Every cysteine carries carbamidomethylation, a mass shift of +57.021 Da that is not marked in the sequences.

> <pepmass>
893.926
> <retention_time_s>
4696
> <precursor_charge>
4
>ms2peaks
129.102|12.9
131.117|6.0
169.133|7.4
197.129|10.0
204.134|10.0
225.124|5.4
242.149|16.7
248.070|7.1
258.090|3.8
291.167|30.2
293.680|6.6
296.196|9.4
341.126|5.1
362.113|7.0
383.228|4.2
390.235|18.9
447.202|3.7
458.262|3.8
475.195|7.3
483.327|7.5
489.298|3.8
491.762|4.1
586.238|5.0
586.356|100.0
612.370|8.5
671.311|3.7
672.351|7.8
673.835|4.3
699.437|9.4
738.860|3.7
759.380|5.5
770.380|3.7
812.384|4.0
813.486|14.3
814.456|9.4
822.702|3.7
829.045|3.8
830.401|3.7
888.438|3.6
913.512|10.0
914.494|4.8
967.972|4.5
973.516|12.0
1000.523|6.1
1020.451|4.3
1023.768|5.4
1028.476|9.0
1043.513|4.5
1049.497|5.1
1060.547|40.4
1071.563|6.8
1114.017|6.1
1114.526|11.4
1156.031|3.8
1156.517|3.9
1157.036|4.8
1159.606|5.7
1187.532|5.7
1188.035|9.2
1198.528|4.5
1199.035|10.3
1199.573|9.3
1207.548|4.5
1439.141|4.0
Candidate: IQKLESDVSAQM[Oxidation]EYCRTPCTVSCNIPVVSGK (confident)
Elemental formula: C148H246N42O52S4
Calculated mass: 3571.6779 Da
Matched intensity: 82%
Backbone bonds with an ion: 22 of 30
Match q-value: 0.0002
Source protein: Fibrinogen beta chain (FGB, P02675)
Position in protein: 209-239
Organism: Homo sapiens
Observed mass: 3571.675 Da
Order not fixed by the main ion series: I1-Q2, K3-L4, S6-V8, C15-T17, P18-C19, G30-K31
Annotation:
- 204.134: y2
- 291.167: y3
- 390.235: y4
- 489.298: y5
- 586.356: y6
- 293.680: y6(2+)
- 699.437: y7
- 813.486: y8
- 973.516: y9
- 1060.547: y10
- 1159.606: y11
- 759.380: y14(2+)
- 967.972: y17(2+)
- 1049.497: y18(2+)
- 1114.017: y19(2+)
- 1187.532: y20(2+)
- 242.149: b2
- 483.327: b4
- 612.370: b5
- 913.512: b8
- 1000.523: b9
- 1071.563: b10
- 673.835: b12(2+)
- 1028.476: b17(2+)
- 1157.036: b19(2+)
- 1207.548: b20(2+)
- 129.102: y1-H2O
- 1043.513: y10-NH3
- 225.124: b2-NH3
- 491.762: b9-H2O(2+)
- 1198.528: b20-H2O(2+)
- 1199.035: b20-NH3(2+)
- 169.133: int. PV-CO
- 197.129: int. PV
- 248.070: int. SC
- 258.090: int. PC
- 296.196: int. PVV
- 362.113: int. SCN
- 383.228: int. PVVS
- 458.262: int. KLES
- 475.195: int. SCNI
- 1114.526: y19(2+) M+1
- 1188.035: y20(2+) M+1

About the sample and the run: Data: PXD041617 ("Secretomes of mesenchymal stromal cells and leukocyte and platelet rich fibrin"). Origin (species): Homo sapiens. Recorded for this sample: material: L-PRF conditioned medium; extract: conditioned medium, 3 kDa ultrafiltration. The digesting enzyme was trypsin. MS/MS on LTQ Orbitrap Elite, fragmentation by HCD.